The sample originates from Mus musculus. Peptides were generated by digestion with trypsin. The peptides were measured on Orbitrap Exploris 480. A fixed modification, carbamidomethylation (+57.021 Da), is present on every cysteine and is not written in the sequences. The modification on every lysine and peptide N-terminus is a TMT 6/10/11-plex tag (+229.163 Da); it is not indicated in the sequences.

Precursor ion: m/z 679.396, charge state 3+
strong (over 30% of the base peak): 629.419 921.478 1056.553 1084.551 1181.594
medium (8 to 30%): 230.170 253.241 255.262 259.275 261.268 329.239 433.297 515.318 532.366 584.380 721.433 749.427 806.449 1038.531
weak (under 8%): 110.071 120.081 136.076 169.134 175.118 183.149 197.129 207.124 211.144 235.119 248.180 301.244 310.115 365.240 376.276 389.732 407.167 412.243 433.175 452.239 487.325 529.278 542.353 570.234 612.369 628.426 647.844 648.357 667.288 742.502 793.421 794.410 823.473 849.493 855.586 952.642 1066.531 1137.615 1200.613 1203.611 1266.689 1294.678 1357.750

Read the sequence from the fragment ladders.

Neutral mass 2035.166 Da (precursor m/z 679.396, 3+).

y ladder as read from the C-terminus, with water plus a proton (19.018) as the base:
y1 376.276: +357.258 = K(+229.16)
y2 433.297: +57.021 = G
y3 532.366: +99.069 = V
y4 629.419: +97.053 = P
y5 742.502: +113.083 = L/I
y6 855.586: +113.084 = L/I
y7 952.642: +97.056 = P
Going from the last y ion to the whole peptide (MH+): 1083.53 = a gap (residues unknown)

b series read N-terminus first; origin at a proton (1.007):
b1 329.239: +328.232 = V with the terminal +229.16
b2 515.318: +186.079 = W
b3 612.369: +97.051 = P
b4 749.427: +137.058 = H
b5 806.449: +57.022 = G
b6 921.478: +115.029 = D
b7 1084.551: +163.073 = Y
b8 1181.594: +97.043 = P
b9 1294.678: +113.084 = L/I

Spectrum assigned to VWPHGDYPLIPVGK (calc. 2035.166 Da). The masses do not tell L from I, so that choice is not read from the ladders.

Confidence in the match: confident
Labelled peaks:
Imm-H 110.07
Imm-Y 136.08
int. PV-CO 169.13
int. PL-CO 183.15
int. PV 197.13
int. PH-CO 207.12
int. PL 211.14
tag ion 230.17
int. PH 235.12
a1 301.24
int. HGD 310.12
b1 329.24
y1 376.28
int. PHGD 407.17
int. GDYP 433.18
y2 433.30
b6-H2O^2 452.24
a2 487.33
b2 515.32
y3 532.37
int. PHGDY 570.23
a3 584.38
b3 612.37
y4 629.42
b9^2 647.84
int. PHGDYP 667.29
a4 721.43
y5 742.50
b4 749.43
b5 806.45
y6 855.59
b6 921.48
y7 952.64
a7 1056.55
b7-H2O 1066.53
b7 1084.55
b8 1181.59
a9 1266.69
b9 1294.68